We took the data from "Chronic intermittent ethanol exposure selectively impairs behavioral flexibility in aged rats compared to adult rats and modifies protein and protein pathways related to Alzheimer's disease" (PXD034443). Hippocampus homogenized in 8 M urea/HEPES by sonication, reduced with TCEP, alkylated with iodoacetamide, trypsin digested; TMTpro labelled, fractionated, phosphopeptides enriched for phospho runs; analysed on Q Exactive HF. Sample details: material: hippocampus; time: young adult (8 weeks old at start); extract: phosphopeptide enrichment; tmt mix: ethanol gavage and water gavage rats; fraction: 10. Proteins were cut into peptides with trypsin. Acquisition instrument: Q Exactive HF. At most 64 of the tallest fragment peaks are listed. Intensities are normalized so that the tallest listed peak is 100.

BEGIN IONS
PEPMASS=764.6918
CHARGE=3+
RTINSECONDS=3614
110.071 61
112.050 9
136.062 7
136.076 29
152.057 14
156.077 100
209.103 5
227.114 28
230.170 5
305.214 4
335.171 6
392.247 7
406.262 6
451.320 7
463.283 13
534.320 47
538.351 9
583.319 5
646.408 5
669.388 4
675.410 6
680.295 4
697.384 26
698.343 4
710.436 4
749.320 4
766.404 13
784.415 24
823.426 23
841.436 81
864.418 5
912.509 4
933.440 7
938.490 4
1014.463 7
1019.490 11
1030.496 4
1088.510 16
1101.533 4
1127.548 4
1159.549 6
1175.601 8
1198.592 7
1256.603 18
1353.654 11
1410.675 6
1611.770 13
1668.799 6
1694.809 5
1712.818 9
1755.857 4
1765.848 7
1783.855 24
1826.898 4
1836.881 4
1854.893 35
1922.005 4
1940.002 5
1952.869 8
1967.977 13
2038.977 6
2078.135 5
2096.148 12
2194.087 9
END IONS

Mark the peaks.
{"y1 +H": 156.077, "y2 +A": 227.114, "y6": 583.319, "y7 +D": 698.343, "y10 +PSH": 1019.490, "b1 +[+304.2071]-S": 392.247, "b2 +A": 463.283, "b3 +A": 534.320, "b4 +Y": 697.384, "b5 +S": 784.415, "b6 +G": 841.436, "b7 +P": 938.490, "b17": 1952.869, "y2-18": 209.103, "y11-98": 1088.510, "y12-98": 1159.549, "y13-98": 1256.603, "y14-98": 1353.654, "y15-98": 1410.675, "b5-18": 766.404, "b6-18": 823.426, "b10-98": 1175.601, "b14-98": 1611.770, "b15-98": 1712.818, "b16-98": 1783.855, "b17-98": 1854.893, "b18-98": 1967.977, "a4": 669.388, "imm. H": 110.071, "imm. Y": 136.076, "tag ion": 305.214}

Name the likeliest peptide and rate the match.
[+304.2071]-SAAYSGPPAS[+79.9663]PSHDTAALAH (98%)

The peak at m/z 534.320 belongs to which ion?
For m/z 534.320, the assignment is b3: the first 3 residues (SAA), charge 1+.